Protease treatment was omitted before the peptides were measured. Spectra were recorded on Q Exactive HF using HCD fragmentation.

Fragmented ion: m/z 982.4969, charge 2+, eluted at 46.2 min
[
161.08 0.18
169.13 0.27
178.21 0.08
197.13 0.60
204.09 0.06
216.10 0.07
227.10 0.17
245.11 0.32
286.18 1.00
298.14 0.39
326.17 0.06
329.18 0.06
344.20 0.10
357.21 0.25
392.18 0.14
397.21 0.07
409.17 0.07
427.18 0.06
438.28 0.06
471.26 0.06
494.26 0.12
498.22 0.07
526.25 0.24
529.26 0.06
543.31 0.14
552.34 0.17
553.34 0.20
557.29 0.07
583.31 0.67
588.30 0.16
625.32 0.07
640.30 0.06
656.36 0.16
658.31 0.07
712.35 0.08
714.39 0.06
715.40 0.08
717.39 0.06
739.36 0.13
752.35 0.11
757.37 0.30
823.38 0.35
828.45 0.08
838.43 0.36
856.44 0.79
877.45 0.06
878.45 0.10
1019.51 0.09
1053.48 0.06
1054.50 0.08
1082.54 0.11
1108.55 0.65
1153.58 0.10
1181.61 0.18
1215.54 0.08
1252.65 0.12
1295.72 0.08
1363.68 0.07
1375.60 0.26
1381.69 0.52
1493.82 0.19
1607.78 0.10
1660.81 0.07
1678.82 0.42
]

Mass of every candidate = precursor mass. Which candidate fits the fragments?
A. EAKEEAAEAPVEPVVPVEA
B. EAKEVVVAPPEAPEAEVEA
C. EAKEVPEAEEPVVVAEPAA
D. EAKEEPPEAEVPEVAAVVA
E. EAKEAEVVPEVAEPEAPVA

The answer is E. b and y ions matched in the spectrum: 2 for A, 3 for B, 4 for C, 1 for D and 16 for E.

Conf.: 0.99
Peaks accounted for:
ion	m/z
y3	286.18
y4	357.21
y6	583.31
y7	712.35
y11	1108.55
b3	329.18
b5	529.26
b6	658.31
b7	757.37
b8	856.44
b10	1082.54
b11	1181.61
b12	1252.65
b13	1381.69
b15	1607.78
b16	1678.82
b6-H2O	640.30
b7-H2O	739.36
b8-H2O	838.43
b13-H2O	1363.68
b16-H2O	1660.81
a8	828.45
internal VP-CO	169.13
internal VP	197.13
internal PE	227.10
internal AEP	298.14
internal VPE	326.17
internal PEVA	397.21
internal AEPE	427.18
internal PEAPV	494.26
internal PEVAE	526.25